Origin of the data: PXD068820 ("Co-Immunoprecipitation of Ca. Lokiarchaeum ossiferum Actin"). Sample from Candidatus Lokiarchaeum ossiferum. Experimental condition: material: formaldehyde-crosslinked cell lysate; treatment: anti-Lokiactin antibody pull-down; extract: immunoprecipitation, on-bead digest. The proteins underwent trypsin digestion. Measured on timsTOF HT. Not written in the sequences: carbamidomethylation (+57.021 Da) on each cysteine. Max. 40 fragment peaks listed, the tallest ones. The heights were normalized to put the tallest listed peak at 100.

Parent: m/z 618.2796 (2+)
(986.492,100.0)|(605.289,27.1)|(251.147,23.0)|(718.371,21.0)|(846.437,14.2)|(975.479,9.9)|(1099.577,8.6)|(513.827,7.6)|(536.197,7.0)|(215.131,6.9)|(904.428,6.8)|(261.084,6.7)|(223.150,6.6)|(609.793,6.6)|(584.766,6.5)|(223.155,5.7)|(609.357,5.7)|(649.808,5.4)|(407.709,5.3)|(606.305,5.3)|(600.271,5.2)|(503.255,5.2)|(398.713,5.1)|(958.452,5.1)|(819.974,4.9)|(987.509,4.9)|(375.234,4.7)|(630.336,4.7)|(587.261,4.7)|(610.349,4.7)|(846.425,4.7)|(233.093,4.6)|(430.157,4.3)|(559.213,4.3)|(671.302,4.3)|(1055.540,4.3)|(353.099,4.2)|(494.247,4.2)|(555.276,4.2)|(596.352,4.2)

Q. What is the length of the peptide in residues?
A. Residues: 10.

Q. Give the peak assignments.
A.
375.234,y3
605.289,y5
718.371,y6
846.437,y7
975.479,y8
958.452,y8-NH3
233.093,a2

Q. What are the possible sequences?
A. MEEQLN(deam)DISR
Certainty: 95%